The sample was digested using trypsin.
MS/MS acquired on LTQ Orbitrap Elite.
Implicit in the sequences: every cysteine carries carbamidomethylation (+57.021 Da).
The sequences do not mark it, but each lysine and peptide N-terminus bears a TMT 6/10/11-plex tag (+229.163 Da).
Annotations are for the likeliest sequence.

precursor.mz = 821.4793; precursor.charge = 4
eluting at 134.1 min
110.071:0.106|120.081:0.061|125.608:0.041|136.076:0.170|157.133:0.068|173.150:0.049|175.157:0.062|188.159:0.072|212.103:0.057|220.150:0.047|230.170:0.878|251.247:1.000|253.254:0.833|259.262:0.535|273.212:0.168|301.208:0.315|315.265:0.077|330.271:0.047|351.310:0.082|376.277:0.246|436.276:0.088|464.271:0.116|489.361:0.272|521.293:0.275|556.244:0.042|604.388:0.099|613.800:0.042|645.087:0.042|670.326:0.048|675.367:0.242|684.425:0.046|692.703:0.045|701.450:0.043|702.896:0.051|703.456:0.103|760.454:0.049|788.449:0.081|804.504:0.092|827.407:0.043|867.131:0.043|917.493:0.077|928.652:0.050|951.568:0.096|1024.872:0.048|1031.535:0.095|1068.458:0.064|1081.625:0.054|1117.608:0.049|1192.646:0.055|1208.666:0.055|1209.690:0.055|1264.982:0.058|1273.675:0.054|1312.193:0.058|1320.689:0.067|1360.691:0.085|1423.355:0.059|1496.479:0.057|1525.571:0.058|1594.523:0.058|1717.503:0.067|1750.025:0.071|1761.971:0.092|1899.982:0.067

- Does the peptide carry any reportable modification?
  No, nothing to report.

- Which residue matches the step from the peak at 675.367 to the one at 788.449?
  Gap 113.082: leucine or isoleucine (L/I), residue mass 113.084.

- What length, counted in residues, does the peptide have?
  Peptide length = 22 residues.

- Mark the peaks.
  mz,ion
376.277,y1
489.361,y2
604.388,y3
703.456,y4
804.504,y5
951.568,y6
1208.666,y8
301.208,b1
464.271,b2
521.293,b3
675.367,b5
788.449,b6
917.493,b7
1031.535,b9
1360.691,b12
273.212,a1
436.276,a2
760.454,a6
212.103,int. GPG
120.081,immonium F
136.076,immonium Y
230.170,cleaved tag

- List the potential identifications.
  AYGPGLEGGITDKKQEFTVDIK
Chance of being right: 99%

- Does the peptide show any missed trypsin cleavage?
  Missed sites: 2, after K13 and K14.

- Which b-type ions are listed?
  b1, b2, b3, b5, b6, b7, b9 and b12.

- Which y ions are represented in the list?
  y1, y2, y3, y4, y5, y6 and y8.

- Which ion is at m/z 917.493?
  mz=917.493; ion=b7; description=the first 7 residues (AYGPGLE), charge 1+